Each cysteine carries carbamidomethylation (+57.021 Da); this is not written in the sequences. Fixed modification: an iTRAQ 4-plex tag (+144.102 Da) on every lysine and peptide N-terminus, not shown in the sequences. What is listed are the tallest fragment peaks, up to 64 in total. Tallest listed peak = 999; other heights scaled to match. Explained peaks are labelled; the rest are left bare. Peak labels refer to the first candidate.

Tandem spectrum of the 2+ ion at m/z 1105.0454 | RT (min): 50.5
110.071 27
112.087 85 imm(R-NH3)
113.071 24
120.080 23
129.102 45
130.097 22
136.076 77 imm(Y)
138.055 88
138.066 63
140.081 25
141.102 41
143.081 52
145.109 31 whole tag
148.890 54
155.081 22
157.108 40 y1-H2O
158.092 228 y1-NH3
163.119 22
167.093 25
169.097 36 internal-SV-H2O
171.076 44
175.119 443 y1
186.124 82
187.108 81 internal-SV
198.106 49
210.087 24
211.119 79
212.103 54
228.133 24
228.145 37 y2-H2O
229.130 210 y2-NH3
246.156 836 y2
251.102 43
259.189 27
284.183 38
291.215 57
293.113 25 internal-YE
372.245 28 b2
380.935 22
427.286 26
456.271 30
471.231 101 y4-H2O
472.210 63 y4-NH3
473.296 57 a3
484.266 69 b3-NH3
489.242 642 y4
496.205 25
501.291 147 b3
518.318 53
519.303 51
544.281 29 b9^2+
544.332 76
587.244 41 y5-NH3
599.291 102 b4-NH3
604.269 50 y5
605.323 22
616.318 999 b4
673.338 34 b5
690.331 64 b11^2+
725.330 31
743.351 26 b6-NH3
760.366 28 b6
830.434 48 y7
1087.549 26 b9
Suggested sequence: RAEDGSVIDYELIDQDAR, 0.99
Molecular formula: C90[13C]3H149N26[15N]O35 | Calculated monoisotopic mass: 2208.0780 Da | Precursor error: -0.8 ppm | From protein: Annexin A2 (ANXA2, P07355) | Taxon: Homo sapiens | Observed mass: 2208.076 Da

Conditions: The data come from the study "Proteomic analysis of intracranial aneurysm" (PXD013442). Organism of origin: Homo sapiens. Experimental condition: material: brain vessel tissue; groups in itraq mix: control and three intracranial aneurysm subgroups (pooled). The peptides result from digestion with trypsin. Spectra were recorded on LTQ Orbitrap using HCD fragmentation.